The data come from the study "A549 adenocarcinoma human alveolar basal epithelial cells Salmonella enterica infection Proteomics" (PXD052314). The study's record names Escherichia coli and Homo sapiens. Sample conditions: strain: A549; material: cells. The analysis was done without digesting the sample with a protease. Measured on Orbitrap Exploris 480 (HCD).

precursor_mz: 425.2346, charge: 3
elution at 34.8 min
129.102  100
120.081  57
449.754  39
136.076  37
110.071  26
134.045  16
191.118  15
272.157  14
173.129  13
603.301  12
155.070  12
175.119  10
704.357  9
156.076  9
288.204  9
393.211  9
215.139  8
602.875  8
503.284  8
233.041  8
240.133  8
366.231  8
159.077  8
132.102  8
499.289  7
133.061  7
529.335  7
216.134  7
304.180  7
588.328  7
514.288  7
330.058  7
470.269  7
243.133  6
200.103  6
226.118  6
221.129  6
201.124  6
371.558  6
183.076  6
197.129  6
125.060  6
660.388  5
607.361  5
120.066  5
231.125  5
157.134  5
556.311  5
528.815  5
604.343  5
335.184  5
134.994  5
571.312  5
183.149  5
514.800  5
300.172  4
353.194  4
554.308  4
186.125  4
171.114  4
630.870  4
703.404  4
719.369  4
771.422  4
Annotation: imm F (120.081) | imm H (110.071) | y(1) (134.045) | y(4) (503.284) | b(2) (216.134) | b(9)^2 (514.288) | b(3)-18 (335.184) | y(5)-17^2 (300.172) | b(3) (353.194) | y(6) (703.404) | b(7) (771.422)
Peptide matches:
  SKHAFSLKQLD (99%)
Modified residues: none | Elemental formula: C57H92N16O17 | Mass error: -0.5 ppm | Intensity explained: 21% | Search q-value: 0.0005 | Protein: Ubiquitin carboxyl-terminal hydrolase 5 (USP5, P45974) | Residues: 177-187